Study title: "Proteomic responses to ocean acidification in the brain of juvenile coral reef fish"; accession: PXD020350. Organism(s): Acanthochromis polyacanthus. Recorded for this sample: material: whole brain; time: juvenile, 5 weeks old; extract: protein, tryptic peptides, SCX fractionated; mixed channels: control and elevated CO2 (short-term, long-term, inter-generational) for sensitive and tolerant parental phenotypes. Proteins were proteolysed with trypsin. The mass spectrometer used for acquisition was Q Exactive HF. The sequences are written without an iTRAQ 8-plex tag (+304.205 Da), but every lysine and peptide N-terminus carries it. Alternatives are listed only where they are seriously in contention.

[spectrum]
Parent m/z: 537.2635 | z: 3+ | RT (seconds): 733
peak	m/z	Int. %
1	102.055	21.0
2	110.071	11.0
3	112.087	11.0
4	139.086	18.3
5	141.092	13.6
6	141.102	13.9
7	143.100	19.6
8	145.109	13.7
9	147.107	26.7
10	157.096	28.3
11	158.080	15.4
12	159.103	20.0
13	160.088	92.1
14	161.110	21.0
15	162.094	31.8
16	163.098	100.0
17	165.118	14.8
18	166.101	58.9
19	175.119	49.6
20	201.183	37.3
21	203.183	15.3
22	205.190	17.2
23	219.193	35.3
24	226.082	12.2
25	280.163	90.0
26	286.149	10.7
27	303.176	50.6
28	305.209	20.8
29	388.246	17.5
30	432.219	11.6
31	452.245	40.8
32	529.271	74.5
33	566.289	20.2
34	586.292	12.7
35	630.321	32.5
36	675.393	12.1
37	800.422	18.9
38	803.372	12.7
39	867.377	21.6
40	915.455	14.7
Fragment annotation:
  175.119 y1
  303.176 y2
  432.219 y3
  529.271 y4
  630.321 y5
  800.422 y7
  915.455 y8
  452.245 b1
  566.289 b2
  867.377 b5
  286.149 y2-17
  102.055 imm. E
  112.087 imm. R-17
  305.209 cleaved tag
Best match: M(+15.99)NEDGLTPEQR
Match confidence: 99%
Modified residues: oxidation on M1; Monoisotopic mass: 1608.7720 Da; Precursor error: -2.1 ppm; Explained intensity: 34%; Backbone bonds with an ion: 10 of 10; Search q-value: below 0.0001; Measured neutral mass: 1608.769 Da; Residues the ladder does not order: none